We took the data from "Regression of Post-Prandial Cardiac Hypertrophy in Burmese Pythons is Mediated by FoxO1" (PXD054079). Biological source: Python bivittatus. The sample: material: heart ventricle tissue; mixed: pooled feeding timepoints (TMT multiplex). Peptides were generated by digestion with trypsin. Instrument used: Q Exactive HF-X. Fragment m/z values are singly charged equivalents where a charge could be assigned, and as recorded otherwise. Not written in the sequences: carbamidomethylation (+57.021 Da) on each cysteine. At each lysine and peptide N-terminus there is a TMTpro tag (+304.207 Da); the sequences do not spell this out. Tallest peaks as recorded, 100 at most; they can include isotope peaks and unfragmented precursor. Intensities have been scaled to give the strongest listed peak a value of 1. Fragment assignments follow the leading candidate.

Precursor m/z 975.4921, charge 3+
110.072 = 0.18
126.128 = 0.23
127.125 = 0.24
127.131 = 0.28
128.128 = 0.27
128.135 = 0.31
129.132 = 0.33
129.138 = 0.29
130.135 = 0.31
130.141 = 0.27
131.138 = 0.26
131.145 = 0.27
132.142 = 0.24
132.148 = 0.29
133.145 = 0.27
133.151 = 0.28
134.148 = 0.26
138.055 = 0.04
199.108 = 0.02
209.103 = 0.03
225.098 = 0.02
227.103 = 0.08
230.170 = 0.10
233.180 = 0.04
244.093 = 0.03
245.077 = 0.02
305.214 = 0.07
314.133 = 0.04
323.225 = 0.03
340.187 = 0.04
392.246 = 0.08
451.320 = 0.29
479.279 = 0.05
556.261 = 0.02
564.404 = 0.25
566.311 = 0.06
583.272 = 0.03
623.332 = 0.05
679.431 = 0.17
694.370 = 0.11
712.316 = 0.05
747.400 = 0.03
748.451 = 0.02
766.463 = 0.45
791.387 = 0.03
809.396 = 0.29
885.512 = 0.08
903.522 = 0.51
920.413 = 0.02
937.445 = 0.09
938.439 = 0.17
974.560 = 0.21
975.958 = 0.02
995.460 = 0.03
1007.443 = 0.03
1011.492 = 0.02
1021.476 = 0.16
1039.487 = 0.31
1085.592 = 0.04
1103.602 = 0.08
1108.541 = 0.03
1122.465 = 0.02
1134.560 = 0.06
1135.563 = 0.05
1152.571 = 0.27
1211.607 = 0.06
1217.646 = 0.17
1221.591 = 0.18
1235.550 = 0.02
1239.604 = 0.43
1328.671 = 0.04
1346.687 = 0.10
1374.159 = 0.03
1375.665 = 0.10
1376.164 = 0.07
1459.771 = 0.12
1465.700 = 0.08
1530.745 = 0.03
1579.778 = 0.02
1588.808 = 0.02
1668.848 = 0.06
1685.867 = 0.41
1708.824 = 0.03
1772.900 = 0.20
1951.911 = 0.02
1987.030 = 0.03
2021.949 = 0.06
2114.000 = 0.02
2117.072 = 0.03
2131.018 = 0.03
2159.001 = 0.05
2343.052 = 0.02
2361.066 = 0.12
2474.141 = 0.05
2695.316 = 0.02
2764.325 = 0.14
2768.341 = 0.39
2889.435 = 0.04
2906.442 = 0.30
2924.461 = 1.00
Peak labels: imm H (110.072); reporter ion (126.128); reporter ion (127.125); reporter ion (127.131); reporter ion (128.128); reporter ion (128.135); reporter ion (129.132); reporter ion (129.138); reporter ion (130.135); reporter ion (130.141); reporter ion (131.138); reporter ion (131.145); reporter ion (132.142); reporter ion (132.148); reporter ion (133.145); reporter ion (133.151); reporter ion (134.148); internal PE-CO (199.108); internal AH (209.103); internal HS (225.098); internal PE (227.103); internal EN (244.093); internal N(deam)E (245.077); whole tag (305.214); internal SPE (314.133); internal PEL (340.187); b1 (392.246); y1 (451.320); b2 (479.279); y2 (564.404); b3 (566.311); internal PELEN (583.272); b4 (623.332); y3 (679.431); b5 (694.370); internal PELENE (712.316); y4-H2O (748.451); y4 (766.463); b6-H2O (791.387); b6 (809.396); y5-H2O (885.512); y5 (903.522); b7 (938.439); a8 (1011.492); b8-H2O (1021.476); b8 (1039.487); y7-H2O (1085.592); y7 (1103.602); b9-H2O (1134.560); b9-H2O M+1 (1135.563); b9 (1152.571); a10 (1211.607); y8 (1217.646); b10-H2O (1221.591); b10 (1239.604); y9-H2O (1328.671); y9 (1346.687); y10 (1459.771); b12 (1465.700); y11 (1588.808); y12-NH3 (1668.848); y12 (1685.867); y13 (1772.900); y15 (1987.030); b17 (2021.949); a18 (2131.018); b18 (2159.001); b20-H2O (2343.052); b20 (2361.066); b21 (2474.141); precursor (2924.461)
Likeliest peptide: SSSGAN(deam)ETLSPELENEAHSDIK, 0.99
Monoisotopic mass: 2923.4544 Da
Precursor mass error: +0.0 ppm
Matched intensity: 86%
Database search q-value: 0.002
Protein: Synaptopodin-2 (SYNPO2, A0A9F2R280)
Protein positions: 87-108
Species: Python bivittatus